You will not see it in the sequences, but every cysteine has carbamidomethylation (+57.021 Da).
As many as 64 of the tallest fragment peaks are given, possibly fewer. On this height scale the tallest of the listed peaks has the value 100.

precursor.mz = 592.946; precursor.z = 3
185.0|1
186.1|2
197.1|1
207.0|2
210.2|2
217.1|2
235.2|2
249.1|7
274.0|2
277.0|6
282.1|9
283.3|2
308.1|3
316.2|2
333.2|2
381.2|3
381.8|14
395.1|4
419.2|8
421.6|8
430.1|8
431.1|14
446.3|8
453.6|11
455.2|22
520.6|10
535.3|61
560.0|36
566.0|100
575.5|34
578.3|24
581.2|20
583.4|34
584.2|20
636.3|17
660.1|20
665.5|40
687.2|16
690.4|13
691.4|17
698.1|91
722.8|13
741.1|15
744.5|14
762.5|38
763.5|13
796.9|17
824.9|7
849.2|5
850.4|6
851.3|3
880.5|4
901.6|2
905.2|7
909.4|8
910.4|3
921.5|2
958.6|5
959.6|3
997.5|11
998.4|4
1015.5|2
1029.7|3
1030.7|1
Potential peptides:
- QGFDFLCM[+15.9949]PVFHPR[+10.0083] 0.99
Elemental formula: C75[13C]6H115N17[15N]4O20S2; Intensity explained: 39%; Backbone bonds with an ion: 8 of 13; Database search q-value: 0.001; Protein: Protein arginine N-methyltransferase 5 (PRMT5, O14744); Protein positions: 36-49; Stretches of unproven order: D4-L6, P9-F11, P13-R14
Fragment matches: 186.1 [b2] | 282.1 [y2] | 316.2 [b3-NH3] | 333.2 [b3] | 381.8 [y6++] | 419.2 [y3] | 431.1 [b4-NH3] | 455.2 [y7++] | 535.3 [y8++] | 578.3 [b5-NH3] | 665.5 [y10++ or y5] | 690.4 [b6-H2O] | 691.4 [b6-NH3] | 722.8 [y11++] | 744.5 [y6-H2O] | 762.5 [y6] | 763.5 [y6 isotope] | 824.9 [y13++] | 850.4 [b7-H2O] | 851.3 [b7-H2O isotope] | 909.4 [y7] | 910.4 [y7 isotope] | 997.5 [b8-H2O] | 1015.5 [b8]

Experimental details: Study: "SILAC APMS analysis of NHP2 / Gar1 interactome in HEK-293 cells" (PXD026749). Biological source: Homo sapiens. Proteolytic enzyme: trypsin. Measured on LTQ Orbitrap Elite. The fragment scans are low resolution (about ±0.5 m/z).